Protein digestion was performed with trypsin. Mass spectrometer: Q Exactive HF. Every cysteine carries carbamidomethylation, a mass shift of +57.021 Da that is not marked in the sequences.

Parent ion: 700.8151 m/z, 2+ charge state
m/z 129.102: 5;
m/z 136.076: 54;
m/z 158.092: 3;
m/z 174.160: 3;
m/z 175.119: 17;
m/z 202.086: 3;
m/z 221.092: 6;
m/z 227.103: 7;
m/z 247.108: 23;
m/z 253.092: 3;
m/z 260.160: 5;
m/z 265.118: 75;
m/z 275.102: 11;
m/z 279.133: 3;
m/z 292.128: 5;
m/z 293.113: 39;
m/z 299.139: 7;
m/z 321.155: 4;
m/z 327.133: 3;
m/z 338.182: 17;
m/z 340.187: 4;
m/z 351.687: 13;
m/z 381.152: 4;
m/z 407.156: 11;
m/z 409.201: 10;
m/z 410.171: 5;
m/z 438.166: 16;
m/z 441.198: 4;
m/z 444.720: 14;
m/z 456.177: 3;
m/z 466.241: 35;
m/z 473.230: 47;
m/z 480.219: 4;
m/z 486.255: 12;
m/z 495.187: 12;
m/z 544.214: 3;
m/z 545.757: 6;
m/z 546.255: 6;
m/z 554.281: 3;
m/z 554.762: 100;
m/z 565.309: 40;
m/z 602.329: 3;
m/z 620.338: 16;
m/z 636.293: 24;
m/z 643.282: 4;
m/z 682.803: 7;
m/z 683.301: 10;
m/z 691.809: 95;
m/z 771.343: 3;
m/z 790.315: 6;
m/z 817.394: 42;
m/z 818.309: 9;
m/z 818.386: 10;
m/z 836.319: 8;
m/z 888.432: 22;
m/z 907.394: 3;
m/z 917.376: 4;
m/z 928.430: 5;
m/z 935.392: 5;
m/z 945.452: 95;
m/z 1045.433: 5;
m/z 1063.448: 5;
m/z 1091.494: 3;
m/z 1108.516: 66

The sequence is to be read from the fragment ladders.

The precursor m/z of 700.8151 at charge 2+ translates to a neutral mass of 1399.616 Da.

Take water plus a proton (19.018) as the start and read the y series from the C-terminus:
y1 175.119: +156.101 = R
y2 338.182: +163.063 = Y
y3 466.241: +128.059 = Q
y4 565.309: +99.068 = V
y6 817.394: +252.085 = a gap that fits D + H (order open)
y7 888.432: +71.038 = A
y8 945.452: +57.020 = G
y9 1108.516: +163.064 = Y
Beyond the last y ion, up to the whole peptide (MH+): 292.11 = a gap that fits E + Y (order open)

b series | from N-terminus | start H+ (1.007):
b2 293.113: +292.106 = a gap that fits E + Y (order open)
b3 456.177: +163.064 = Y
b? 836.319: +380.142 = an unresolved gap
b? 935.392: +99.073 = V
b? 1063.448: +128.056 = Q
The gap from the last b ion to the whole peptide (MH+, less water) is 319.16, which corresponds to a gap that fits R + Y (order open)

What the steps support is [292.106]YGA[252.085]VQYR; they leave the rest open.

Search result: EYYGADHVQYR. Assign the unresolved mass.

292.106: EY, 292.106 by calculation
252.085: DH, 252.086 by calculation
Calculated mass 1399.616 Da; observed 1399.616 Da.

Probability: 0.99
Explained peaks:
* 175.119 = y1
* 338.182 = y2
* 466.241 = y3
* 565.309 = y4
* 351.687 = y5++
* 817.394 = y6
* 409.201 = y6++
* 888.432 = y7
* 444.720 = y7++
* 945.452 = y8
* 473.230 = y8++
* 1108.516 = y9
* 554.762 = y9++
* 636.293 = y10++
* 293.113 = b2
* 456.177 = b3
* 836.319 = b7
* 935.392 = b8
* 1063.448 = b9
* 158.092 = y1-NH3
* 321.155 = y2-NH3
* 928.430 = y8-NH3
* 1091.494 = y9-NH3
* 545.757 = y9-H2O++
* 275.102 = b2-H2O
* 438.166 = b3-H2O
* 495.187 = b4-H2O
* 818.309 = b7-H2O
* 917.376 = b8-H2O
* 1045.433 = b9-H2O
* 265.118 = a2
* 907.394 = a8
* 691.809 = precursor-H2O++
* 221.092 = internal YG
* 253.092 = internal DH
* 292.128 = internal QY
* 299.139 = internal YY-CO
* 327.133 = internal YY
* 381.152 = internal GADH
* 407.156 = internal YGAD
* 480.219 = internal DHVQ
* 136.076 = immonium Y
* 546.255 = y9-H2O++ iso1